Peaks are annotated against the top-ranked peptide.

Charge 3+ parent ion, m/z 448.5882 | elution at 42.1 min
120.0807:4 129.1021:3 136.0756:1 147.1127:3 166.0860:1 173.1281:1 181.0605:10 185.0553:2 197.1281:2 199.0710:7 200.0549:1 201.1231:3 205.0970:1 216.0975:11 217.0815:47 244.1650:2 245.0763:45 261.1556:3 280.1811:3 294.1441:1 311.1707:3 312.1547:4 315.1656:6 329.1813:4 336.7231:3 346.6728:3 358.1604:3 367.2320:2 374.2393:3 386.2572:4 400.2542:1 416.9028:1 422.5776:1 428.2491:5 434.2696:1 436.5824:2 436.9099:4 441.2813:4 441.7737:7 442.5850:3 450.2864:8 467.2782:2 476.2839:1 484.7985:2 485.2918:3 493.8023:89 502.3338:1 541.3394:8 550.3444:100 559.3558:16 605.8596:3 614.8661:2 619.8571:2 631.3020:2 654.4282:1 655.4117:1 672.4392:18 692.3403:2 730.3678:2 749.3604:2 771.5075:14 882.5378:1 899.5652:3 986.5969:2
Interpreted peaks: 147.11 -> y1, 261.16 -> y2, 374.24 -> y3, 502.33 -> y4, 559.36 -> y5, 280.18 -> y5 2+, 672.44 -> y6, 336.72 -> y6 2+, 771.51 -> y7, 386.26 -> y7 2+, 899.57 -> y8, 450.29 -> y8 2+, 986.60 -> y9, 493.80 -> y9 2+, 550.34 -> y10 2+, 367.23 -> y10 3+, 614.87 -> y11 2+, 245.08 -> b2, 358.16 -> b3, 129.10 -> y1-H2O, 655.41 -> y6-NH3, 882.54 -> y8-NH3, 441.77 -> y8-NH3 2+, 484.80 -> y9-H2O 2+, 485.29 -> y9-NH3 2+, 541.34 -> y10-H2O 2+, 605.86 -> y11-H2O 2+, 217.08 -> a2, 442.59 -> prec-H2O 3+, 173.13 -> int(IS-CO), 201.12 -> int(IS), 216.10 -> int(SQ), 311.17 -> int(ISQ-H2O), 315.17 -> int(SQV), 329.18 -> int(ISQ), 428.25 -> int(ISQV)
Putative peptide: DEISQVLGKLNK
Reliability: 99%
Alternative assignments: n/a
Molecular formula: C58H102N16O20
Bond coverage: 11 of 11
Order not shown by the fragments: none

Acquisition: Sample details: run type: standard. Ions fragmented via HCD. Source: synthetic peptides.